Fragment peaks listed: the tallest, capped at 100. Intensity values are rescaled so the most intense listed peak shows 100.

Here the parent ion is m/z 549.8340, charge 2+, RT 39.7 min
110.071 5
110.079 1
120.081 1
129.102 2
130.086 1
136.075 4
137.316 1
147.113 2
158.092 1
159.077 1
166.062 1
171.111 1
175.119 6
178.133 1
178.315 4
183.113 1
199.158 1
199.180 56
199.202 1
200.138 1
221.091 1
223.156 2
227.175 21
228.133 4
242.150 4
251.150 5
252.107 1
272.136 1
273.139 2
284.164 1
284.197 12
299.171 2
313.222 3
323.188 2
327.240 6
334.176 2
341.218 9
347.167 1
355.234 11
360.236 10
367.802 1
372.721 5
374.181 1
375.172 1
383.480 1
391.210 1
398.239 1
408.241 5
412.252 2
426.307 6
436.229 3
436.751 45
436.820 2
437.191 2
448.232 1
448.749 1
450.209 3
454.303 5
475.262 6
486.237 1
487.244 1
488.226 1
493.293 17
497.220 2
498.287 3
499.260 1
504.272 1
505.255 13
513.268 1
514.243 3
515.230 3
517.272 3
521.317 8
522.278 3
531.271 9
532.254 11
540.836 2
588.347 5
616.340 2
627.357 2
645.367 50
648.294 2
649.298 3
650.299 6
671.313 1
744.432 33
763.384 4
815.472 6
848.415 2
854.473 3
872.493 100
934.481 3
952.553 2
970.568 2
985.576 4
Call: LIGAVGLDGRK [very strong]
PTMs: none; Theoretical neutral mass: 1097.6557 Da; Bond coverage: 9 of 10; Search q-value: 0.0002; Neutral mass: 1097.653 Da; Stretches of unproven order: G9-R10
Peaks accounted for: 129.102 y1-H2O, 130.086 y1-NH3, 147.113 y1, 171.111 int(IG), 199.180 a2, 227.175 b2, 228.133 int(GAV), 242.150 int(IGA), 284.197 b3, 323.188 y6(2+), 327.240 a4, 341.218 int(IGAV), 355.234 b4, 360.236 y3, 372.721 y7(2+), 408.241 y8(2+), 426.307 a5, 436.751 y9(2+), 454.303 b5, 475.262 y4, 493.293 y10(2+), 540.836 parent-H2O(2+), 588.347 y5, 627.357 y6-H2O, 645.367 y6, 744.432 y7, 815.472 y8, 872.493 y9, 952.553 b10, 985.576 y10

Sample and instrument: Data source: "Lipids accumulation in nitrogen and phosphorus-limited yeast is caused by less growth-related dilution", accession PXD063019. The study's record names Yarrowia lipolytica and Rhodotorula toruloides. The protease used was trypsin. The data were collected using HCD fragmentation.